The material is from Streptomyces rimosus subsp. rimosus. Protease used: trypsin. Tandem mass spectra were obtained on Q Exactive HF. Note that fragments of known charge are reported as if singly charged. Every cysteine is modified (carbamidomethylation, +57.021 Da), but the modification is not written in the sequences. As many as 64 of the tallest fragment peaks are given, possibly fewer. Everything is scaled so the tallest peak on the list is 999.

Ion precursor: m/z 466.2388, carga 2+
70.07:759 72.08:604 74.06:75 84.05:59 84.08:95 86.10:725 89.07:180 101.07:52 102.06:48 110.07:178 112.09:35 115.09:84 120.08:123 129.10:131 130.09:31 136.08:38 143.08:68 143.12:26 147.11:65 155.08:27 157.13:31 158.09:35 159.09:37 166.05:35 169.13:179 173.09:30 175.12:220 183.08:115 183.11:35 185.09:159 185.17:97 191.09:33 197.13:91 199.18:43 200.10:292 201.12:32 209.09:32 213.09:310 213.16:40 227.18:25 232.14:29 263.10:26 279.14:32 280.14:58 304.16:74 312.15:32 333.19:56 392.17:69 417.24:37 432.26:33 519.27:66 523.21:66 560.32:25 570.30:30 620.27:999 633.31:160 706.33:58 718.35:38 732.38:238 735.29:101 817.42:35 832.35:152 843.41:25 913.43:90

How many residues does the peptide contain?
Residue count: 8.

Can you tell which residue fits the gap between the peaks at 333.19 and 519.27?
Here the gap is 186.08, a match for tryptophan (W) with its residue mass of 186.08.

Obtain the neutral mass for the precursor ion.
M = (m/z − 1.00728) × 2 = 930.463 Da.

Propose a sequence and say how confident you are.
AQVNWTGR
Chance of being right: 0.99

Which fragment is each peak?
72.08 is imm. V; 200.10 is b2; 732.38 is y6; 175.12 is y1; 633.31 is y5; 183.08 is b2-NH3; 74.06 is imm. T; 519.27 is y4; 84.05 is imm. Q-NH3; 333.19 is y3; 101.07 is imm. Q; 159.09 is imm. W; 158.09 is y1-NH3; 112.09 is imm. R-NH3; 232.14 is y2; 843.41 is y7-NH3

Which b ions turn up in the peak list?
b2.

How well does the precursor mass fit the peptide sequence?
Error in ppm: -4.4 (calculated m/z 466.2409).